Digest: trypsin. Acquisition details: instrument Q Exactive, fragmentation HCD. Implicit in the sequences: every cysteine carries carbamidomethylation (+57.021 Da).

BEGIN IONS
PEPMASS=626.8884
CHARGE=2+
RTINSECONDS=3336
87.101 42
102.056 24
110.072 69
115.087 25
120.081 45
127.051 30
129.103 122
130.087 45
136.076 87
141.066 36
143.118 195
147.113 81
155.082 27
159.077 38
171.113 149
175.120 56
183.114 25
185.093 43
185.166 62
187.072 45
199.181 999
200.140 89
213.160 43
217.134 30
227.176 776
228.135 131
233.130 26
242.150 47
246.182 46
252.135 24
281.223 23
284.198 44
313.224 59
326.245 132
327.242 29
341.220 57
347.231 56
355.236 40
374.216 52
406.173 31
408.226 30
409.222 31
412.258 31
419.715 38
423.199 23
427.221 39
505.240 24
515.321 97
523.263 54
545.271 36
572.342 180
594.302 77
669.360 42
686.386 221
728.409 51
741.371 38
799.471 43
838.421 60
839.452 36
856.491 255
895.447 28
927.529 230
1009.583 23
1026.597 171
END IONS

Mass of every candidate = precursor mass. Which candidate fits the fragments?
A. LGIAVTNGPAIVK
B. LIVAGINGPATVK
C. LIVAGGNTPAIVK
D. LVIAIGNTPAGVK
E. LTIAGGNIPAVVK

Option: B; peptide: LIVAGINGPATVK.

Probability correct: 0.99
Peak annotations: {"y1": 147.113, "y2": 246.182, "y3": 347.231, "y5": 515.321, "y6": 572.342, "y7": 686.386, "y8": 799.471, "y9": 856.491, "y10": 927.529, "y11": 1026.597, "b2": 227.176, "b3": 326.245, "y1-H2O": 129.103, "y1-NH3": 130.087, "y7-NH3": 669.360, "a2": 199.181, "int VA-CO": 143.118, "int GP": 155.082, "int VA": 171.113, "int IV-CO": 185.166, "int IN-CO": 200.140, "int IV": 213.160, "int IN": 228.135, "int AGI": 242.150, "int IVA": 284.198, "int IVAG": 341.220}